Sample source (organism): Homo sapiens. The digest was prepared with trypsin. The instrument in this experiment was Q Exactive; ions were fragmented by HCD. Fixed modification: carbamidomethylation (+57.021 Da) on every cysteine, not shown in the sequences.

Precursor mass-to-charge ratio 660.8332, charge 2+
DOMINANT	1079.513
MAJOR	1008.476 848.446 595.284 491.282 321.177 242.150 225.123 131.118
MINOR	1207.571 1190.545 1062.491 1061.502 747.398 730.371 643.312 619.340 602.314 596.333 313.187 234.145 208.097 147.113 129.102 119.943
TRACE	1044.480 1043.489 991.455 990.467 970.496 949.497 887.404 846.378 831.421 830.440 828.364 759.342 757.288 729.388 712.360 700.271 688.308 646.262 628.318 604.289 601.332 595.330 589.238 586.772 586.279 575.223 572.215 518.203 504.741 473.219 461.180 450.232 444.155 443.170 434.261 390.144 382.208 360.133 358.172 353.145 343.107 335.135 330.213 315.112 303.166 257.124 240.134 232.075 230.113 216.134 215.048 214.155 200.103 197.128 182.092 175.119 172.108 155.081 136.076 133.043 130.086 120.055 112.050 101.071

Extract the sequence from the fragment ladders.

Neutral mass 1319.652 Da (precursor m/z 660.8332, 2+).

y series, read from the C-terminus, beginning at water plus a proton (19.018):
y1 147.113: +128.095 = K
y2 234.145: +87.032 = S
y3 321.177: +87.032 = S
y4 434.261: +113.084 = L/I
y5 491.282: +57.021 = G
y6 619.340: +128.058 = Q
y7 747.398: +128.058 = Q
y8 848.446: +101.048 = T
y9 1008.476: +160.030 = C(+57.02)
y10 1079.513: +71.037 = A
y11 1207.571: +128.058 = Q
What remains between the final y ion and the whole peptide (MH+)? 113.09 = L/I

The b series is read from the N-terminus and starts from a proton (1.007):
b2 242.150: +241.143 = tentatively L/I + Q, order unknown
b3 313.187: +71.037 = A
b4 473.219: +160.032 = C(+57.02)
b? 887.404: +414.185 = a gap, left open

Matched peptide: IQACTQQGLSSK. Calculated mass: 1319.650 Da. The steps do not tell L from I, so the letters chosen there are not shown by the ladders.

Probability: 0.99
Assigned peaks:
101.071	imm(Q)
129.102	y(1)-18
130.086	y(1)-17
133.043	imm(C(cam))
147.113	y(1)
172.108	int(QA-28)
200.103	int(QA)
214.155	a(2)
216.134	y(2)-18
225.123	b(2)-17
230.113	int(TQ)
232.075	int(AC)
234.145	y(2)
242.150	b(2)
257.124	int(QQ)
303.166	y(3)-18
313.187	b(3)
321.177	y(3)
358.172	int(TQQ)
360.133	int(QAC)
390.144	int(CTQ)
434.261	y(4)
461.180	int(QACT)
473.219	b(4)
491.282	y(5)
504.741	y(9)^2
518.203	int(CTQQ)
595.284	y(11)-18^2
601.332	y(6)-18
602.314	y(6)-17
604.289	y(11)^2
619.340	y(6)
729.388	y(7)-18
730.371	y(7)-17
747.398	y(7)
830.440	y(8)-18
831.421	y(8)-17
848.446	y(8)
887.404	b(8)
990.467	y(9)-18
991.455	y(9)-17
1008.476	y(9)
1061.502	y(10)-18
1062.491	y(10)-17
1079.513	y(10)
1190.545	y(11)-17
1207.571	y(11)